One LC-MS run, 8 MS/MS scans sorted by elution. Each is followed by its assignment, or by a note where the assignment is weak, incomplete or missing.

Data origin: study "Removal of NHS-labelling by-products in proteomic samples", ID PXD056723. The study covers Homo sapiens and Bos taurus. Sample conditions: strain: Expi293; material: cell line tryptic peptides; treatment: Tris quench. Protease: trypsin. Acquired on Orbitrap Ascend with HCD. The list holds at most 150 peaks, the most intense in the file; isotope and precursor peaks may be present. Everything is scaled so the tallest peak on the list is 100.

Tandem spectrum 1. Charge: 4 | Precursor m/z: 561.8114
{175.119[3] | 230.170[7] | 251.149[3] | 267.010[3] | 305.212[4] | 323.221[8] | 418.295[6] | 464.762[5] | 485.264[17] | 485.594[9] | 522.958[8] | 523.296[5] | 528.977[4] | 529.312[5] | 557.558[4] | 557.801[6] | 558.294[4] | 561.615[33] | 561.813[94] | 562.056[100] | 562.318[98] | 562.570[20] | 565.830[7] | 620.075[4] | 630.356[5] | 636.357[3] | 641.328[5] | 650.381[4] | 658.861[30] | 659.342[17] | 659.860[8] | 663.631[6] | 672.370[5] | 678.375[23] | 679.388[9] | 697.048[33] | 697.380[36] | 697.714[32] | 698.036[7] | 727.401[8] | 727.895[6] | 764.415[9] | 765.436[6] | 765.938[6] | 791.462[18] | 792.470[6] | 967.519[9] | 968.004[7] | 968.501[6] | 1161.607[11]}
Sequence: [+304.2071]-AVGLEDQIVSQGIPMRAR
How sure: 0.45
Could also be: [+304.2071]-AIGLEDQVVSQGIPMRAR (confidence 0.10)
Another sequence also explains some of the peaks.
Precursor neutral mass: 2243.216 Da
Peak annotations (first sequence): y12(2+) at 678.375; y10(2+) at 557.801; y5 at 630.356; y8(2+) at 464.762; cleaved tag at 305.212; parent-NH3(4+) at 557.558; y1 at 175.119

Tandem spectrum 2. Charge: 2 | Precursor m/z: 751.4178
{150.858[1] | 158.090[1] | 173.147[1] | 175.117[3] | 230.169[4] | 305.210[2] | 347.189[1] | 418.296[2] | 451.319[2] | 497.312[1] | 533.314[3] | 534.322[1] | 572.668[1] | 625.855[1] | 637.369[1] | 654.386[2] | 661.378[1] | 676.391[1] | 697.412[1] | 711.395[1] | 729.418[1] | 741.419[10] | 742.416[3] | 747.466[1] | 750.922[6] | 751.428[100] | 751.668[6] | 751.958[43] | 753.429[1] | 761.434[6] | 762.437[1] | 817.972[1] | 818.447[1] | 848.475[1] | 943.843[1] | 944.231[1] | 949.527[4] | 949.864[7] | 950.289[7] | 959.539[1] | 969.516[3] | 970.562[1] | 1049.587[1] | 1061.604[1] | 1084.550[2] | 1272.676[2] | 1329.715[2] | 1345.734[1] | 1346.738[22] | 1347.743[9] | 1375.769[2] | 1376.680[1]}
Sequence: [+304.2071]-LDIDSPPITAR
How sure: 0.55
Precursor neutral mass: 1500.821 Da
Peak annotations: parent(2+) at 751.428; y7 at 741.419; b4 at 761.434; b2 at 533.314; y9 at 969.516; y1 at 175.117; y7 13C at 742.416; cleaved tag at 305.210; b1 at 418.296; y6 at 654.386; y10 at 1084.550; b5 at 848.475; b4 13C at 762.437; y6-NH3 at 637.369; b2 13C at 534.322; y1-NH3 at 158.090

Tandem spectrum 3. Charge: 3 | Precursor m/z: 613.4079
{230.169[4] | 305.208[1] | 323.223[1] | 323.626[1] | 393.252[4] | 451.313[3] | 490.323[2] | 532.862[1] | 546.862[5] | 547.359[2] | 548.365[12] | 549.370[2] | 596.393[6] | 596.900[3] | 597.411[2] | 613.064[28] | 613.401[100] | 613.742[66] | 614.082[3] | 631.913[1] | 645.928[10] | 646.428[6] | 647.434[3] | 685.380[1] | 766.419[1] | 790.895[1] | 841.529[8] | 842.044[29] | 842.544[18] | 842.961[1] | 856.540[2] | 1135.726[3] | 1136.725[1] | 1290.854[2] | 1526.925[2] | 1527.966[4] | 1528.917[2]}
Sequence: [+304.2071]-LK[+304.2071]ELVVPK[+304.2071]
How sure: 0.85
Bond coverage: 5 of 7 | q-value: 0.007 | Precursor neutral mass: 1837.202 Da | Residues whose order the peaks leave open: L1-E3
Peak annotations: y2 at 548.365; b6(2+) at 645.928; b5(2+) at 596.393; b6(2+) 13C at 646.428; b4(2+) at 546.862; b5(2+) 13C at 596.900; y1 at 451.313; b4(2+) 13C at 547.359; b6 at 1290.854; b3(2+) at 490.323; y2 13C at 549.370

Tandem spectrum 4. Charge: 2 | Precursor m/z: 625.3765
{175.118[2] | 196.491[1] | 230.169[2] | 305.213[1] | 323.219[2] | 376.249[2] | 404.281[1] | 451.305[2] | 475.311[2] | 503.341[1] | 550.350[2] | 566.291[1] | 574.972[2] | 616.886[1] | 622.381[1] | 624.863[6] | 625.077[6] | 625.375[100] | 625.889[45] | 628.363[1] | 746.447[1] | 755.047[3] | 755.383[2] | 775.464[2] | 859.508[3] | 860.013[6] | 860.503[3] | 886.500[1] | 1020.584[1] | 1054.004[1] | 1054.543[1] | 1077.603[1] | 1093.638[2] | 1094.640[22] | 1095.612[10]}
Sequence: no reliable match
Precursor neutral mass: 1248.738 Da

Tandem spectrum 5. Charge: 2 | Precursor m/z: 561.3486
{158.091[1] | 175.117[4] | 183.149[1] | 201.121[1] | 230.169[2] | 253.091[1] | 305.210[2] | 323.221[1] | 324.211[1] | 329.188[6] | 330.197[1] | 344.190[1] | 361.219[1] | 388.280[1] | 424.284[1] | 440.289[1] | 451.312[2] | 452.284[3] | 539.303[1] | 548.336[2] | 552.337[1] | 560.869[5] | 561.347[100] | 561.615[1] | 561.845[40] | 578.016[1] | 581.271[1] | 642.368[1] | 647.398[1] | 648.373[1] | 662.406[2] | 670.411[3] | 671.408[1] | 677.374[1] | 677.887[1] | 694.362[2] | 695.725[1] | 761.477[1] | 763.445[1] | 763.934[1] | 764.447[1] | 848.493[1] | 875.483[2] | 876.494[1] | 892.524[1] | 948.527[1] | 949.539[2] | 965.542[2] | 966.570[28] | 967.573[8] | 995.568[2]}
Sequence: unassigned
Precursor neutral mass: 1120.683 Da

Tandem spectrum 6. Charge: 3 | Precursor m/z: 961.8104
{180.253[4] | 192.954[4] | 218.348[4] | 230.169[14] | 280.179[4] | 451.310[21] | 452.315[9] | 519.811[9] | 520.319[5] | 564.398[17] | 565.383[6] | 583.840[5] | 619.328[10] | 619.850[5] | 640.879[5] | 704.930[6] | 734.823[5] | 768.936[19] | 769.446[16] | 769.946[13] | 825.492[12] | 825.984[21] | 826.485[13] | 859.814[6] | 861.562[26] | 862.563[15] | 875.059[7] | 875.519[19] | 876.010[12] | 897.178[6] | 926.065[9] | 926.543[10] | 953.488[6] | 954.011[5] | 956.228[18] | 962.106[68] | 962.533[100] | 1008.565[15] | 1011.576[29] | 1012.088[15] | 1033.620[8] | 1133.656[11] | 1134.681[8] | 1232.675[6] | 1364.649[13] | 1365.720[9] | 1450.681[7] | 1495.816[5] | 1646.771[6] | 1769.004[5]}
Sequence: no reliable match
Precursor neutral mass: 2882.409 Da

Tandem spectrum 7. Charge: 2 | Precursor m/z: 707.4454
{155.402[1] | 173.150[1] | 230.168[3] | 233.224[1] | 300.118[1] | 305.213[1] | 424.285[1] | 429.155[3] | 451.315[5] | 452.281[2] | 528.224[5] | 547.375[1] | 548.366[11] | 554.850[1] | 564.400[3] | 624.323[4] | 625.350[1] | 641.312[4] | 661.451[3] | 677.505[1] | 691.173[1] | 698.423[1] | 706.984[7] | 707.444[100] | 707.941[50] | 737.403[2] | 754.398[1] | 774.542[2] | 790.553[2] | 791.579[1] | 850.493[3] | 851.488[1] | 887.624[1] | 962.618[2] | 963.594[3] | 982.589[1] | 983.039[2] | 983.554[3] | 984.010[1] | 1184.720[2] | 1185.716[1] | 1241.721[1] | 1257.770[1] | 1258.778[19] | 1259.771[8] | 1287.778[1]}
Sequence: [+304.2071]-FGDLILK[+304.2071]
How sure: 0.60
Precursor neutral mass: 1412.876 Da
Peak annotations: parent(2+) at 707.444; parent(2+) 13C at 707.941; y1 at 451.315; b3 at 624.323; b5 at 850.493; y2 at 564.400; b6 at 963.594; y4 at 790.553; b1 at 452.281; b4 at 737.403; y6 at 962.618; cleaved tag at 305.213; a1 at 424.285; y2-NH3 at 547.375

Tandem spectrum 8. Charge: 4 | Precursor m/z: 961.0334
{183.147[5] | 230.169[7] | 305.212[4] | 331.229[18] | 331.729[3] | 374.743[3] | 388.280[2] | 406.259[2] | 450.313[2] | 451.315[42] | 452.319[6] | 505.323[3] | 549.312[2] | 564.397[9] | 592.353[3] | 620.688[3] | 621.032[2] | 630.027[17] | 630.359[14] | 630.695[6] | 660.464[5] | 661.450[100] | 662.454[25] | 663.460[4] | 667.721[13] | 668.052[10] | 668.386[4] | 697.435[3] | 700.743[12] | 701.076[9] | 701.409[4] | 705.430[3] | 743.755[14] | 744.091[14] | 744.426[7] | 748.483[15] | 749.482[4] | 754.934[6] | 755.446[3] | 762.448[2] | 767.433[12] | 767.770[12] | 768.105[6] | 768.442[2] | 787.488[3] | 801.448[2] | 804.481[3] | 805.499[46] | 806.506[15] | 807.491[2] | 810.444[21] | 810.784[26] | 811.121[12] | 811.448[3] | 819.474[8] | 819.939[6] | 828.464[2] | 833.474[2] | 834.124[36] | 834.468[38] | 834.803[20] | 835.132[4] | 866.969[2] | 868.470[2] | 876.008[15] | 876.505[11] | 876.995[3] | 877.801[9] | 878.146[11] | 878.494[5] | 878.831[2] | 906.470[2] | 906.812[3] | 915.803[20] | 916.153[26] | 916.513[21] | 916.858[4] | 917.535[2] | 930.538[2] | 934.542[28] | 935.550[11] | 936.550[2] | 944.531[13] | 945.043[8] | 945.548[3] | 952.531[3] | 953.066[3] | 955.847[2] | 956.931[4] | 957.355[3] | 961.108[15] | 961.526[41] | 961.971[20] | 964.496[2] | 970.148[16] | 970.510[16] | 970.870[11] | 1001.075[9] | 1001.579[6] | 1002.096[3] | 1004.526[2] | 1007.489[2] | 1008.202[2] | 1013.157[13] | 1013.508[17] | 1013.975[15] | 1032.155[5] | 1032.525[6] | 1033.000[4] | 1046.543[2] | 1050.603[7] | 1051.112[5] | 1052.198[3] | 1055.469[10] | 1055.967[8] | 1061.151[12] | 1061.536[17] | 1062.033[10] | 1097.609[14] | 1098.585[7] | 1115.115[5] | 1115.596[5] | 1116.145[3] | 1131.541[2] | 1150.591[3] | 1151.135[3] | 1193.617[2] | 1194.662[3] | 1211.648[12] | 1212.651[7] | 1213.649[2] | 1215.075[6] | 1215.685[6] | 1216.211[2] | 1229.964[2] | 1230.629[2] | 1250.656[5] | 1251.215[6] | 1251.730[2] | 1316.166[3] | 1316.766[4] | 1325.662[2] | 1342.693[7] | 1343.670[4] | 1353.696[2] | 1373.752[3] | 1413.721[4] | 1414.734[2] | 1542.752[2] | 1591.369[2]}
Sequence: no peptide assigned
Precursor neutral mass: 3840.104 Da